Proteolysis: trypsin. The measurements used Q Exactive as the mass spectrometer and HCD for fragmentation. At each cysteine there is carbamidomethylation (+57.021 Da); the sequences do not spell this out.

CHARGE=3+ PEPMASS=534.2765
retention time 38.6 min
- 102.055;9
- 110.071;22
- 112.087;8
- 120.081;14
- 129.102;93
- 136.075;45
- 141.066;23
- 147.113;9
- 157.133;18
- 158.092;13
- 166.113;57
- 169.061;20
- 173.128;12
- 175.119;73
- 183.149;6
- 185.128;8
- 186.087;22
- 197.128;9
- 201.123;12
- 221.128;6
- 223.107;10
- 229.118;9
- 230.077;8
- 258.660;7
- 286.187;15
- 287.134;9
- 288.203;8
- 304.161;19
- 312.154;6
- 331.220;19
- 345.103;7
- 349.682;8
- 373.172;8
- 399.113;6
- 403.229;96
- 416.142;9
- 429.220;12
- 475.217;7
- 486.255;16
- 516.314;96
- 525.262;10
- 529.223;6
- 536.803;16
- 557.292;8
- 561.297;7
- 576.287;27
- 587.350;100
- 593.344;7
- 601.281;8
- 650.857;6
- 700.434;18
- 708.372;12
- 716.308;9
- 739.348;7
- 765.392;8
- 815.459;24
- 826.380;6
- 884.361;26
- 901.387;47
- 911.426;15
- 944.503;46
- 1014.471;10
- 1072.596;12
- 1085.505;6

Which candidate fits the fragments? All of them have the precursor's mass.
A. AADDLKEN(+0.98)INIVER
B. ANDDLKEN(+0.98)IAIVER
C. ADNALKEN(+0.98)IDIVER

B
Tally of matched b and y ions: 7 for A, 21 for B and 8 for C.

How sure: secure, 99%
Annotated peaks:
102.055  immonium E
112.087  immonium R-17
157.133  int IA-28
158.092  a2
169.061  b2-17
175.119  y1
185.128  int IA
186.087  b2
201.123  int DL-28
229.118  int DL
230.077  int ND
258.660  y4^2
287.134  y2-17
304.161  y2
345.103  int NDD
373.172  int KEN(+0.98)
399.113  b4-17
403.229  y3
416.142  b4
486.255  int DLKE
516.314  y4
529.223  b5
536.803  y9^2
587.350  y5
593.344  y10^2
650.857  y11^2
700.434  y6
708.372  y12^2
765.392  y13^2
815.459  y7
884.361  b8-17
901.387  b8
944.503  y8
1014.471  b9
1072.596  y9
1085.505  b10